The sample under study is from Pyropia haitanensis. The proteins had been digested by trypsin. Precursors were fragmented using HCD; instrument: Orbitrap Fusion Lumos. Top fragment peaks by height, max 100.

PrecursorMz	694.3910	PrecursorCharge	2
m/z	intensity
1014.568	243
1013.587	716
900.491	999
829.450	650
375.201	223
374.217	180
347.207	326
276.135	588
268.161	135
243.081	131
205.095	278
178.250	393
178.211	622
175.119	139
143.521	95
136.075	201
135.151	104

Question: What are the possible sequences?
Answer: FGAVIAGGLIDAAGR
P(correct): 99%

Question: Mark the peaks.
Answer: 175.12 = y1, 205.10 = b2, 276.14 = b3, 347.21 = a4, 374.22 = y4, 375.20 = b4, 829.45 = y9, 900.49 = y10, 1013.59 = y11, 1014.57 = b11

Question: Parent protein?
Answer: Uncharacterized protein (I4F81_010707, A0ACC3CED0, Pyropia yezoensis), residues 807 to 821.

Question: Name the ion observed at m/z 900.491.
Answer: Assignment for m/z 900.491: y10, i.e. the last 10 residues (AGGLIDAAGR), charge 1+.

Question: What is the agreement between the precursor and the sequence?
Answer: The computed m/z is 694.3883; the error is therefore +4.0 ppm.

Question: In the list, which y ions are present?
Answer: y1, y4, y9, y10 and y11.